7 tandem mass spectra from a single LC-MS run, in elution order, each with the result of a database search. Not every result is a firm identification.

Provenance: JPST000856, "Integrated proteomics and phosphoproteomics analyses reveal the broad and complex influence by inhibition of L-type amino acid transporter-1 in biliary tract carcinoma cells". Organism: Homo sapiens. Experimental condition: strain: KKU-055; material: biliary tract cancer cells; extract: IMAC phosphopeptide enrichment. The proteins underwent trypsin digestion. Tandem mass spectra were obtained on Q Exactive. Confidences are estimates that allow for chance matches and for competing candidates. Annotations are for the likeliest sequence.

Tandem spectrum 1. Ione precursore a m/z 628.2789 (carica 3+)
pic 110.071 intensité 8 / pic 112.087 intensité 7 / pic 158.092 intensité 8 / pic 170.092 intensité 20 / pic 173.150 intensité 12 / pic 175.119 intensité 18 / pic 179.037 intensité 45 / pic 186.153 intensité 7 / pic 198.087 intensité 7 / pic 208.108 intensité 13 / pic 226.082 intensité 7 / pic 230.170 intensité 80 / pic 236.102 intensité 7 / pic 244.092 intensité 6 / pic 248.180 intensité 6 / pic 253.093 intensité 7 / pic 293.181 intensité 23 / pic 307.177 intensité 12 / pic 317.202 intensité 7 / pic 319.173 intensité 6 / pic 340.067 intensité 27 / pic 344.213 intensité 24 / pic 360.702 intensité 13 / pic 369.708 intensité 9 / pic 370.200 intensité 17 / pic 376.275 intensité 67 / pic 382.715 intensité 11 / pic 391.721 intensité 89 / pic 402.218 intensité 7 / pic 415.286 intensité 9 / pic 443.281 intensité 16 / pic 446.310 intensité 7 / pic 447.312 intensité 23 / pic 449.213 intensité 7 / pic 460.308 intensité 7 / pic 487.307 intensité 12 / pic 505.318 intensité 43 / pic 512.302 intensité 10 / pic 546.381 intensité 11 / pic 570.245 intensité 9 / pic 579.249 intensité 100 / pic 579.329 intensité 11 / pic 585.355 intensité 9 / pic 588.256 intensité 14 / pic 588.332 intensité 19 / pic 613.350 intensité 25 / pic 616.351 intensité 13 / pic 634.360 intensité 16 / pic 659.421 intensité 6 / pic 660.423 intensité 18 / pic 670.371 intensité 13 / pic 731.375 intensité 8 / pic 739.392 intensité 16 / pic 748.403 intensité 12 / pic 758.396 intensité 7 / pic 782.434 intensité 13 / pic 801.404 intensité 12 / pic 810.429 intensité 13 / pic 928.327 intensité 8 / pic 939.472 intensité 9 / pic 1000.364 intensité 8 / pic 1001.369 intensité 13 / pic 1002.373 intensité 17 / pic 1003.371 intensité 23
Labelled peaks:
y1 376.275
y2 505.318
y3 634.360
y4 748.403
b1 344.213
b2 443.281
y2-H2O 487.307
y3-H2O 616.351
y4-NH3 731.375
b3-H3PO4 512.302
b4-H3PO4 613.350
b5-H3PO4 670.371
a2 415.286
intact tag 230.170
Candidate sequences:
* (+229.16)-NVS(+79.97)TGS(+79.97)AENEEK(+229.16) (0.85)
* (+229.16)-NVST(+79.97)GS(+79.97)AENEEK(+229.16) (0.15)
Formula: C65[13C]8H123N17[15N]2O34P2
Explained intensity: 31%
Bond coverage: 6 of 11

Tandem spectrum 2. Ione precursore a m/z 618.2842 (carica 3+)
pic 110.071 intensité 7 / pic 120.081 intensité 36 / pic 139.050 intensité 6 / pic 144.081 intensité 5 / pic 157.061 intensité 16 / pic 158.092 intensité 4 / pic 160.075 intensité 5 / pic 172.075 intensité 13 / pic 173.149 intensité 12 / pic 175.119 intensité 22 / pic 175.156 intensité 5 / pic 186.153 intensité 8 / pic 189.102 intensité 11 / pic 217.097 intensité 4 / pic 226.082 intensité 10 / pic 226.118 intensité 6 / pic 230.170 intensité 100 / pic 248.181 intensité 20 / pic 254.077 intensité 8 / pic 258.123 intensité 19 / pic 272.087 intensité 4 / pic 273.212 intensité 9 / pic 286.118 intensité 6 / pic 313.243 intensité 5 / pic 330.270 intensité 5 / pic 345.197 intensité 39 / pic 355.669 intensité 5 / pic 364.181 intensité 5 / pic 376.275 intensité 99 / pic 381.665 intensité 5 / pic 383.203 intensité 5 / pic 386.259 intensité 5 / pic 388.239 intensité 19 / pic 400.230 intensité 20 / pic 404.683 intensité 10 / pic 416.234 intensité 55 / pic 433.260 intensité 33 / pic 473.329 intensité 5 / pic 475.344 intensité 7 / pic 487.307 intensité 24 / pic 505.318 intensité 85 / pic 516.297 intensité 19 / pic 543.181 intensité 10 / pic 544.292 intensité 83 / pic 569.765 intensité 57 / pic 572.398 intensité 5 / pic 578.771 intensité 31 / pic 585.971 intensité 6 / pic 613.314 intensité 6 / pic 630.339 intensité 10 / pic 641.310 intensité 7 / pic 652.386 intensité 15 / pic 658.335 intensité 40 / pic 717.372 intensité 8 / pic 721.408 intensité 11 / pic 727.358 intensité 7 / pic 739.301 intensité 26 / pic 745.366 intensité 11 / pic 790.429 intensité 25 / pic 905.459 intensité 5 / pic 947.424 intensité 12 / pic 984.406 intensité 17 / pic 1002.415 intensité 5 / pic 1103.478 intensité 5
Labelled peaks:
y1 376.275
y2 505.318
y3 652.386
b1 345.197
b2 416.234
b3 544.292
b4 658.335
b5 745.366
b7 947.424
y2-H2O 487.307
y4-H3PO4 721.408
b4-NH3 641.310
b5-H2O 727.358
b9-H3PO4 1103.478
a2 388.239
a3 516.297
a4 630.339
a5 717.372
imm F 120.081
intact tag 230.170
Candidate sequences:
* (+229.16)-DAQNSSDSS(+79.97)FEK(+229.16) (0.65)
* (+229.16)-DAQNSSDS(+79.97)SFEK(+229.16) (0.25)

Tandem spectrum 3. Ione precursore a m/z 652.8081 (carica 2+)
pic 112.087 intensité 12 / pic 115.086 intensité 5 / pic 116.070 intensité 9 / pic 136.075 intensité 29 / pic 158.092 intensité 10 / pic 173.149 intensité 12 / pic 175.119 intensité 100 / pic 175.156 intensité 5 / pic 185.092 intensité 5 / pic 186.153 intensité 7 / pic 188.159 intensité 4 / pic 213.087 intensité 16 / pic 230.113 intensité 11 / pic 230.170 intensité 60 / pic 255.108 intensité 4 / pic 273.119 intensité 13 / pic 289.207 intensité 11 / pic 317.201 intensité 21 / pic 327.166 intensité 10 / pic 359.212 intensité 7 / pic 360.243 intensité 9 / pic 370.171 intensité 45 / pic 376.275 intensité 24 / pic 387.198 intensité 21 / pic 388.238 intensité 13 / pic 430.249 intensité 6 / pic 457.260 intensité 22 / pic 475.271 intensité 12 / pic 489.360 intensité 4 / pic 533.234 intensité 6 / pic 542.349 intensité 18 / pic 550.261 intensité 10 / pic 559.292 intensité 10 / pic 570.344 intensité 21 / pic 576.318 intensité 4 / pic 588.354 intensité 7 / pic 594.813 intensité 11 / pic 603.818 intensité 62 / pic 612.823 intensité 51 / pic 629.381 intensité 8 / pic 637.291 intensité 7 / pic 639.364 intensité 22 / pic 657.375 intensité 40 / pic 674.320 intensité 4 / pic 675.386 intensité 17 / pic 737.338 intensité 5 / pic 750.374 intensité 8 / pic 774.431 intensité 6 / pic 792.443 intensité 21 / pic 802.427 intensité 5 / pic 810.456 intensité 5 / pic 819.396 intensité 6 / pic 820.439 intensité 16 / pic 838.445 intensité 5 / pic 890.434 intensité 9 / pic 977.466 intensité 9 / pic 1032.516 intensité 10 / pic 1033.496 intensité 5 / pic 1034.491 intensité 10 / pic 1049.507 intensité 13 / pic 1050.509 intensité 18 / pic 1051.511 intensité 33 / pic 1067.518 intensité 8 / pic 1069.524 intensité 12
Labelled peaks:
y1 175.119
y3 387.198
y4 550.261
y5 637.291
y6 750.374
b1 317.201
b2 388.238
y1-NH3 158.092
y2-NH3 273.119
y3-NH3 370.171
y4-NH3 533.234
y7-H3PO4 819.396
y8-H3PO4 890.434
b3-H3PO4 457.260
b4-H3PO4 570.344
b5-H3PO4 657.375
b5-H2O 737.338
b6-H3PO4 820.439
b8-H3PO4 1032.516
a1 289.207
a2 360.243
prec-H3PO4++ 603.818
internal-PD-CO 185.092
internal-PD 213.087
imm R-NH3 112.087
imm Y 136.075
intact tag 230.170
Candidate sequences:
* (+229.16)-SAS(+79.97)LSYPDR (0.85)
* (+229.16)-SASLS(+79.97)YPDR (0.15)
Formula: C50[13C]4H87N13[15N]O21P
Explained intensity: 58%
Bond coverage: 7 of 8

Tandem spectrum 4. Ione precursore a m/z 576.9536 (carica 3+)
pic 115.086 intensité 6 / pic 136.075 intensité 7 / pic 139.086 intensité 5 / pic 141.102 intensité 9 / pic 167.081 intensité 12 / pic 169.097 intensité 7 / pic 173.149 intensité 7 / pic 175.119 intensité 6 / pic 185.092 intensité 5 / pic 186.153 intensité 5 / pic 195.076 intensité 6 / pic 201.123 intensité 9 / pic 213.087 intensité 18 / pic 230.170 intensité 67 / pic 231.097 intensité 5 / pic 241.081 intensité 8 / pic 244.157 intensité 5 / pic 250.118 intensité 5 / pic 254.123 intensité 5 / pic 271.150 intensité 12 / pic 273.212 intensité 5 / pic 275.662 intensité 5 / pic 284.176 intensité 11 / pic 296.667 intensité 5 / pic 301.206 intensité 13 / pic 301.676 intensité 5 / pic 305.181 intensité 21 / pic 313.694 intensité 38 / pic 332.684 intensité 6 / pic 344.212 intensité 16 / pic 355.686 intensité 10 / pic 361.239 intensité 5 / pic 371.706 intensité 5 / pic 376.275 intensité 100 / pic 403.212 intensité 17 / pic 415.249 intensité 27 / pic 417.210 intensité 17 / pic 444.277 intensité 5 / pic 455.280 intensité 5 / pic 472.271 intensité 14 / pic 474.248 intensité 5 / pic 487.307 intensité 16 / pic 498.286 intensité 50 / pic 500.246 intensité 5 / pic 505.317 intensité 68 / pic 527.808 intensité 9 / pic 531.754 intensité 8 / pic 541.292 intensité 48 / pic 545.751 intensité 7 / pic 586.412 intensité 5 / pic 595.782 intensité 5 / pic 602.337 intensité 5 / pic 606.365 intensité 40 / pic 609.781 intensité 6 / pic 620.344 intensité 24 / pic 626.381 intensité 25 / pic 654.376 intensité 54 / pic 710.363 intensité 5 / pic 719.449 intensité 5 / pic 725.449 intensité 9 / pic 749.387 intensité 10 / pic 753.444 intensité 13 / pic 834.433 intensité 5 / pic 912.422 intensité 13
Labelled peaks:
y1 376.275
y2 505.317
y3 606.365
y4 719.449
b1 301.206
b2 415.249
y2-H2O 487.307
y2-H2O++ 244.157
b3-H3PO4 498.286
b5-H3PO4 710.363
b7-H3PO4 912.422
a1 273.212
intact tag 230.170
Candidate sequences:
* (+229.16)-ANT(+79.97)PDSDITEK(+229.16) (0.99)
Formula: C64[13C]8H120N15[15N]2O29P
Explained intensity: 42%
Bond coverage: 6 of 10

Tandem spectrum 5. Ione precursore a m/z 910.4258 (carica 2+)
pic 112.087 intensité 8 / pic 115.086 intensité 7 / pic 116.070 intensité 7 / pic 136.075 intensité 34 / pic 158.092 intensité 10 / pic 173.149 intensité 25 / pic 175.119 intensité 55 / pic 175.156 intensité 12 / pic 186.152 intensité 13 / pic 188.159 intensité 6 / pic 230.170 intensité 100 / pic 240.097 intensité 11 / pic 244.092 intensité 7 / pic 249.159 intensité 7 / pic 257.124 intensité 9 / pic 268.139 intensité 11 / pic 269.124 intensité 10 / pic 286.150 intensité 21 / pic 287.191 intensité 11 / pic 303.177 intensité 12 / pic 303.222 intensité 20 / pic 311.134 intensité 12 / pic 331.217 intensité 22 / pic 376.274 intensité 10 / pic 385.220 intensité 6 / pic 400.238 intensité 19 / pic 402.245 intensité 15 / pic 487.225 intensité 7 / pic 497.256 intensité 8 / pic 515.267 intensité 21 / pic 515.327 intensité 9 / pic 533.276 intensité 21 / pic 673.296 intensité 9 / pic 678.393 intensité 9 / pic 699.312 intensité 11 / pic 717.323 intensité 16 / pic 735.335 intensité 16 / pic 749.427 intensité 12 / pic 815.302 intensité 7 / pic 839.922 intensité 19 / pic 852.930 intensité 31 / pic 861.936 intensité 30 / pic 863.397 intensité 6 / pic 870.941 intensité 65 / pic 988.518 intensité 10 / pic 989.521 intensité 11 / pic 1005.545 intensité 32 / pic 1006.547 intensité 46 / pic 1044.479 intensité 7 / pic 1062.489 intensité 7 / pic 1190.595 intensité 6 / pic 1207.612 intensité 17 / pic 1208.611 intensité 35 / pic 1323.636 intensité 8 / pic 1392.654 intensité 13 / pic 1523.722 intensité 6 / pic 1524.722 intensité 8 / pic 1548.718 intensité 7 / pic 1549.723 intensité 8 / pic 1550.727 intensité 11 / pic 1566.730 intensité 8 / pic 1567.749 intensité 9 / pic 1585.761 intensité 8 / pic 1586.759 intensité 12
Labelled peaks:
y1 175.119
y2 303.177
y3 402.245
y4 515.327
y5 678.393
y6 749.427
y8 1005.545
y10 1207.612
b1 331.217
b5 815.302
y1-NH3 158.092
y2-NH3 286.150
y3-NH3 385.220
y8-NH3 988.518
b2-H3PO4 400.238
b3-H3PO4 515.267
b5-H3PO4 717.323
b8-H3PO4 1044.479
a1 303.222
imm R-NH3 112.087
imm Y 136.075
intact tag 230.170
y8-NH3 M+1 989.521
Candidate sequences:
* (+229.16)-TS(+79.97)DSDQQAYLVQR (0.80)
* (+229.16)-TSDS(+79.97)DQQAYLVQR (0.20)

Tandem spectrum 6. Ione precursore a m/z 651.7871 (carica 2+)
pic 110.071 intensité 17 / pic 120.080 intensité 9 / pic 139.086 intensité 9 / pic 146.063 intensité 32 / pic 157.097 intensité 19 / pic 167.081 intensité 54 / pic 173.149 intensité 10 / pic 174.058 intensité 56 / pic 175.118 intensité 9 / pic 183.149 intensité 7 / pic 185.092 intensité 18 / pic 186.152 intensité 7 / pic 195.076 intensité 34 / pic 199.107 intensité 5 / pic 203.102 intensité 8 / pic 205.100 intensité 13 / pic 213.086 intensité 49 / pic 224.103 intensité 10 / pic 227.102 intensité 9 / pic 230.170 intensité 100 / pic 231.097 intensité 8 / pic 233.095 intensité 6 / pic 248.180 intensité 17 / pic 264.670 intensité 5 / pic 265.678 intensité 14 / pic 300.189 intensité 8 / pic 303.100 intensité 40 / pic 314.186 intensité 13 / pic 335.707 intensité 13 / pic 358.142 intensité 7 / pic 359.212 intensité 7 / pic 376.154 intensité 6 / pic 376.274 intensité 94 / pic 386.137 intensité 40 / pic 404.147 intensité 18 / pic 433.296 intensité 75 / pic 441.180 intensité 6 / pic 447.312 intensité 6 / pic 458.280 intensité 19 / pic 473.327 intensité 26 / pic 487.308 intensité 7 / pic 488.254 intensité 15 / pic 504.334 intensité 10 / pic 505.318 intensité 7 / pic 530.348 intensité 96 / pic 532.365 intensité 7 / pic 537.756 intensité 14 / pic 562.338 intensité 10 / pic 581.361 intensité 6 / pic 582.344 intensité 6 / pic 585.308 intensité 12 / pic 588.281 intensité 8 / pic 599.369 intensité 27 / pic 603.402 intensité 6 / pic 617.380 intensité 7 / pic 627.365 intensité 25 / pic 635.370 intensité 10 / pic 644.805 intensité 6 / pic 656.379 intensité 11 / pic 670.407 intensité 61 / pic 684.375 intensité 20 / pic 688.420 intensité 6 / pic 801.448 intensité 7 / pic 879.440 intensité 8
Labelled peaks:
y1 376.274
y2 433.296
y3 530.348
b1 174.058
b2 303.100
b3 404.147
y4-H3PO4 599.369
y4-H3PO4++ 300.189
y5-H3PO4 670.407
y5-H3PO4++ 335.707
y6-H3PO4 801.448
b3-H2O 386.137
a1 146.063
a3 376.154
internal-ET-CO 203.102
internal-TM-CO 205.100
internal-ET-H2O 213.086
internal-ET 231.097
internal-TM 233.095
intact tag 230.170
Candidate sequences:
* (+42.01)-METMAS(+79.97)PGK(+229.16) (0.99)
Formula: C48[13C]4H89N11[15N]O20PS2
Explained intensity: 59%
Bond coverage: 6 of 8

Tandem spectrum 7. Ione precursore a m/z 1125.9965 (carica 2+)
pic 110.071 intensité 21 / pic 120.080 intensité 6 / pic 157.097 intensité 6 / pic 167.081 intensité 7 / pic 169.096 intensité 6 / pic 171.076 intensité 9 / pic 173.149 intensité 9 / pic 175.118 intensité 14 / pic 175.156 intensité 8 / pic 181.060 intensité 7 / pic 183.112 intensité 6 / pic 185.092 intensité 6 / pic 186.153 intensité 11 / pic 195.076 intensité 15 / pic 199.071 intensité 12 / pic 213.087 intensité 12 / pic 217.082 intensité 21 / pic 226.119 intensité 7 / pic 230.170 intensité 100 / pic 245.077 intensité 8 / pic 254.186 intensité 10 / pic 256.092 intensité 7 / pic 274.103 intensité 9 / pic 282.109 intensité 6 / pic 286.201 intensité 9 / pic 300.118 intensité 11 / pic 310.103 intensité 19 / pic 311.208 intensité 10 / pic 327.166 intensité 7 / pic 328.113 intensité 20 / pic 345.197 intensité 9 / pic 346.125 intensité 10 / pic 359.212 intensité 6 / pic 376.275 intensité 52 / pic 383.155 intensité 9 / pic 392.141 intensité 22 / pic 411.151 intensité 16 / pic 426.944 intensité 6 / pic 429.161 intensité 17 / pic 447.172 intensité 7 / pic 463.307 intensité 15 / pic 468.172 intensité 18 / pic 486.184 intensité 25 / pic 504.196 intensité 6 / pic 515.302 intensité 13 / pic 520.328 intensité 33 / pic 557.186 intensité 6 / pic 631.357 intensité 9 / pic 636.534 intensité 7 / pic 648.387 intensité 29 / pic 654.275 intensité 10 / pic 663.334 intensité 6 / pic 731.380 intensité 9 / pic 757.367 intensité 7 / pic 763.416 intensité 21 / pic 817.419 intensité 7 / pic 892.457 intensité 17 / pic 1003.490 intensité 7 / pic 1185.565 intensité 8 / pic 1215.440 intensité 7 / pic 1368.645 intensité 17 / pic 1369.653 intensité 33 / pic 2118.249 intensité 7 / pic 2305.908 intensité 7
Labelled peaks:
y1 376.275
y2 463.307
y3 520.328
y4 648.387
y5 763.416
y6 892.457
y10 1368.645
b3 346.125
b4 447.172
b5 504.196
y4-NH3 631.357
y7-H2O 1003.490
b2-H2O 213.087
b3-H2O 328.113
b4-H2O 429.161
b5-H2O 486.184
internal-DTG-H2O 256.092
internal-DTG 274.103
intact tag 230.170
Candidate sequences:
* (+42.01)-STDTGVS(+79.97)LPSYEEDQGSK(+229.16) (0.98)
Formula: C88[13C]4H145N21[15N]O41P
Explained intensity: 47%
Bond coverage: 10 of 17